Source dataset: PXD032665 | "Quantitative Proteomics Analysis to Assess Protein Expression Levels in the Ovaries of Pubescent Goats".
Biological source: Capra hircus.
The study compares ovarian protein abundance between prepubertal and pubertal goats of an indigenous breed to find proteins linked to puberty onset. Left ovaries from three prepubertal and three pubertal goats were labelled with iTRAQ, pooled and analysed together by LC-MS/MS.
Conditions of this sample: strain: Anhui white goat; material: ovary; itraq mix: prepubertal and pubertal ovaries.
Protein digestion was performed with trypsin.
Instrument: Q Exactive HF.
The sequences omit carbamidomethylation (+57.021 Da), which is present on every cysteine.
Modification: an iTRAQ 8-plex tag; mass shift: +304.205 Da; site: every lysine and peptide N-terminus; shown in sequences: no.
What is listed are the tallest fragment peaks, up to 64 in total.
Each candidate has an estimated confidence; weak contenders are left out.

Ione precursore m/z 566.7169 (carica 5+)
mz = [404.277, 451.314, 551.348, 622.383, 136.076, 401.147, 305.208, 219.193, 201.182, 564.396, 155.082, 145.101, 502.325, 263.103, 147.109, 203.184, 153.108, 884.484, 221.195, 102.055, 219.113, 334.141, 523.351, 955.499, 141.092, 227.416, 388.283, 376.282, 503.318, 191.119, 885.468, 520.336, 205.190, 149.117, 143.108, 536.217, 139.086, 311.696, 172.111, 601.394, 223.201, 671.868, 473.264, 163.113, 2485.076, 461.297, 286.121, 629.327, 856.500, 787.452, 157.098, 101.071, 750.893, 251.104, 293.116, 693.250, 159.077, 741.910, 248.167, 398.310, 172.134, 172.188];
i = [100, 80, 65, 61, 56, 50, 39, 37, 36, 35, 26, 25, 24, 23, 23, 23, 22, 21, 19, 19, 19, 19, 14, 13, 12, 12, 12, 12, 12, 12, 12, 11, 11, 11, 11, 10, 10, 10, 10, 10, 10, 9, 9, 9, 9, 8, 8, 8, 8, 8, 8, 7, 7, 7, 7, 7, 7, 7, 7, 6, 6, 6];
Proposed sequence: VFAFDAVSKPGMDYELK [0.99]
Modifications: only the fixed ones; Elemental formula: C110[13C]21H205N28[15N]3O35S; Calculated monoisotopic mass: 2828.5551 Da; Precursor mass error: -2.5 ppm; Intensity explained: 50%; Backbone bonds with an ion: 9 of 16; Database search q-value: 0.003; Measured neutral mass: 2828.548 Da
Annotated peaks:
404.277: b1
451.314: y1
551.348: b2
622.383: b3
136.076: Imm-Y
401.147: int. PGMD
305.208: whole tag
564.396: y2
884.484: b5
102.055: Imm-E
523.351: a2
955.499: b6
376.282: a1
286.121: int. PGM
856.500: y4
787.452: b9²⁺
693.250: int. PGMDYE